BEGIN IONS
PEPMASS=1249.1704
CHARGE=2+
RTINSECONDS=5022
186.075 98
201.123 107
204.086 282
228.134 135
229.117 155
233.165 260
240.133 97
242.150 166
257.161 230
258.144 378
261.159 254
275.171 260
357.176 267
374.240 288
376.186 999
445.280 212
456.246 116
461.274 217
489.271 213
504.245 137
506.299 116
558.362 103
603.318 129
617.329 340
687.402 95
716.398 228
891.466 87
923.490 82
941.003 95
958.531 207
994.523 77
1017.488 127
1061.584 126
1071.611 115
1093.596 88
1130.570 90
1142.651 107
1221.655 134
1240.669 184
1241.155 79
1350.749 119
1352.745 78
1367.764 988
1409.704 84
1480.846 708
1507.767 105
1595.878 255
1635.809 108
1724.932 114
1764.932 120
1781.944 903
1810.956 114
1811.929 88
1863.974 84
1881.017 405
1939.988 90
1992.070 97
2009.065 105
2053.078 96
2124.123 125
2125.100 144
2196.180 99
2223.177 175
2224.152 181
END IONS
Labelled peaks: y_2 +QK at 275.171, y_3 +V at 374.240, y_4 +A at 445.280, y_5 +L at 558.362, y_6 +E at 687.402, y_8 +RD at 958.531, y_9 +I at 1071.611, y_10 +A at 1142.651, y_12 +PQ at 1367.764, y_13 +L at 1480.846, y_14 +D at 1595.878, y_15 +E at 1724.932, y_16 +G at 1781.944, y_16 2+ at 891.466, y_17 +V at 1881.017, y_17 2+ at 941.003, y_18 +Q at 2009.065, y_19 2+ +L at 1061.584, b_2 +FL at 261.159, b_3 +D at 376.186, b_4 +L at 489.271, b_5 +Q at 617.329, b_6 +V at 716.398, b_9 +GED at 1017.488, b_10 +L at 1130.570, b_16 at 1810.956, b_17 +E at 1939.988, b_18 +L at 2053.078, b_19 +A at 2124.123, b_20 +V at 2223.177, y_2-H2O at 257.161, y_2-NH3 at 258.144, y_12-NH3 at 1350.749, y_16-NH3 at 1764.932, y_17-NH3 at 1863.974, b_13-NH3 at 1409.704, a_2 at 233.165, a_4 at 461.274, parent-NH3 2+ at 1240.669, int(LD-CO) at 201.123, int(QV) at 228.134, int(LD) at 229.117, int(LQ) at 242.150, int(DLQ) at 357.176, int(DLQV) at 456.246
Candidates, best first:
  FLDLQVGEDLPQAIRDELAVQK (confidence 99%)
Molecular formula: C111H181N29O36
Monoisotopic mass: 2496.3224 Da
Source protein: phosphoenolpyruvate carboxykinase (GTP) (DPMN_174514, A0A9D4E6I1)
Position in protein: 616-637
Neutral mass: 2496.326 Da
Order not fixed by the main ion series: F1-L2, P11-Q12, R15-D16, Q21-K22

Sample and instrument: The sample was sourced from Dreissena polymorpha. enzyme=trypsin. Recorded on Q Exactive HF.